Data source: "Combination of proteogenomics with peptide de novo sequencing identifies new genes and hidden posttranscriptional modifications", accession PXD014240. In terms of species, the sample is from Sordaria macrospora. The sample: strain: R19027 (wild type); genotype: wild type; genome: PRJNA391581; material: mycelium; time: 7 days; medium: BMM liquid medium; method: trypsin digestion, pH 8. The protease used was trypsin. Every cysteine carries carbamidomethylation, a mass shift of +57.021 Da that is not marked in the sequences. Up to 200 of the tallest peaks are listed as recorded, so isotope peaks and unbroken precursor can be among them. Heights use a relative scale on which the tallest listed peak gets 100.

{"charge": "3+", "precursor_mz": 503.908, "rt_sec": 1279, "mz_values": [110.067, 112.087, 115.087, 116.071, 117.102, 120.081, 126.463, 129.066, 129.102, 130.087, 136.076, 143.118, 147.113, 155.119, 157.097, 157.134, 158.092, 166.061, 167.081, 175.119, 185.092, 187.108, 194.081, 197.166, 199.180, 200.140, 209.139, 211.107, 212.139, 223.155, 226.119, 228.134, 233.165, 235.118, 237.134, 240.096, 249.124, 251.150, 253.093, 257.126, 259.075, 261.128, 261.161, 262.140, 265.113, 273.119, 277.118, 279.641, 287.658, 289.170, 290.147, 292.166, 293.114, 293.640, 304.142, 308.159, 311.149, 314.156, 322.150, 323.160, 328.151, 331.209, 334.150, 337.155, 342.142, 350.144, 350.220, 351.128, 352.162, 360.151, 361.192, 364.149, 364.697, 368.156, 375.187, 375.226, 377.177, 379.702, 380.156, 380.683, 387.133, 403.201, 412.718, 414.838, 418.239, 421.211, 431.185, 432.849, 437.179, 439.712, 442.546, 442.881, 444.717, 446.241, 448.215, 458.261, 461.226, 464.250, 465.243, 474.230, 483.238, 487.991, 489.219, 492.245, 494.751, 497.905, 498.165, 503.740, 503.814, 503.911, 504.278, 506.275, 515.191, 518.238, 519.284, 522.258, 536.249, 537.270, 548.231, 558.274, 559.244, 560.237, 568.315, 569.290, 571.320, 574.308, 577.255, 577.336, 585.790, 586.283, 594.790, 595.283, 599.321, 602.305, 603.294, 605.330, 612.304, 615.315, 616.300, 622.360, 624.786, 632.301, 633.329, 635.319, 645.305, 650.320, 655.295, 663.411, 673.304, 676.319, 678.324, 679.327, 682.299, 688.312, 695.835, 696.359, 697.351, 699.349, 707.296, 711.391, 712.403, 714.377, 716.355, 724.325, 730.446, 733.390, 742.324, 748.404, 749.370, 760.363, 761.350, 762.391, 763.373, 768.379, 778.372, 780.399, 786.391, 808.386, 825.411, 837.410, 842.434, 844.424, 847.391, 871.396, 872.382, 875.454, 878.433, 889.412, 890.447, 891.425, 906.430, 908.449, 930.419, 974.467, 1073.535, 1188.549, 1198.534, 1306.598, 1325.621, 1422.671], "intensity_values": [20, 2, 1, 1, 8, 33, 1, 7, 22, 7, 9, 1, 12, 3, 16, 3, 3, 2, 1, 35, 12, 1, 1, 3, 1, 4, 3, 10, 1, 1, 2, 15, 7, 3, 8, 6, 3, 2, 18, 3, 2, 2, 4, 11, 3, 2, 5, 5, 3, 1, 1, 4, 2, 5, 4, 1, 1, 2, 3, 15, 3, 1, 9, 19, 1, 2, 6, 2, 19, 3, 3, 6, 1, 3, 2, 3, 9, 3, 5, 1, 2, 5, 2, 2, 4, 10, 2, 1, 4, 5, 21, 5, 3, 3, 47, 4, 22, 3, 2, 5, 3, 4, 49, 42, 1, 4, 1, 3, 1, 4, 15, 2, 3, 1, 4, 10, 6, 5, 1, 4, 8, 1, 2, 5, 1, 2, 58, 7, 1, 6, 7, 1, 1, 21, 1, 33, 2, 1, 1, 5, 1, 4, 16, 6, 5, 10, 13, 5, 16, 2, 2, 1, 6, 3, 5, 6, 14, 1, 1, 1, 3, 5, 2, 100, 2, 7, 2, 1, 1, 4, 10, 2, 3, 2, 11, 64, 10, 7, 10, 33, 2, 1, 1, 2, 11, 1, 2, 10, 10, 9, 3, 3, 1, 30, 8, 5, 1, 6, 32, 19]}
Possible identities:
  SPHDVHLFEASDR (confidence 99%)
Modified residues: none
Elemental formula: C65H96N20O22
Theoretical neutral mass: 1508.7008 Da
Bonds covered: 12 of 12
Order not fixed by the main ion series: none
Fragment matches:
| m/z | ion |
|---|---|
| 175.119 | y1 |
| 290.147 | y2 |
| 377.177 | y3 |
| 448.215 | y4 |
| 577.255 | y5 |
| 724.325 | y6 |
| 837.410 | y7 |
| 974.467 | y8 |
| 1073.535 | y9 |
| 537.270 | y9 2+ |
| 594.790 | y10 2+ |
| 1325.621 | y11 |
| 442.546 | y11 3+ |
| 1422.671 | y12 |
| 185.092 | b2 |
| 322.150 | b3 |
| 437.179 | b4 |
| 536.249 | b5 |
| 673.304 | b6 |
| 337.155 | b6 2+ |
| 786.391 | b7 |
| 158.092 | y1-NH3 |
| 273.119 | y2-NH3 |
| 360.151 | y3-NH3 |
| 431.185 | y4-NH3 |
| 559.244 | y5-H2O |
| 707.296 | y6-NH3 |
| 167.081 | b2-H2O |
| 304.142 | b3-H2O |
| 518.238 | b5-H2O |
| 655.295 | b6-H2O |
| 328.151 | b6-H2O 2+ |
| 768.379 | b7-H2O |
| 157.097 | a2 |
| 645.305 | a6 |
| 497.905 | p-H2O 3+ |
| 209.139 | internal VH-CO |
| 223.155 | internal HL-CO |
| 233.165 | internal LF-CO |
| 235.118 | internal PH |
| 237.134 | internal VH |
| 249.124 | internal FE-CO |
| 251.150 | internal HL |
| 253.093 | internal HD |
| 261.161 | internal LF |
| 277.118 | internal FE |
| 350.144 | internal PHD |
| 350.220 | internal VHL |
| 352.162 | internal HDV |
| 465.243 | internal DVHL |
| 489.219 | internal HDVH |
| 112.087 | immonium R-NH3 |
| 120.081 | immonium F |
| 442.881 | y11 3+ 13C |
Probably co-isolated: KYEAIQQQM(ox)LDK, charge 3, m/z 504.26; its peaks: y1 147.113, y2 262.140, b2 292.166, y3 375.226, b4 492.245, y4 522.258, b5 605.330, y5 650.320, b6 733.390, y6 778.372, y7 906.430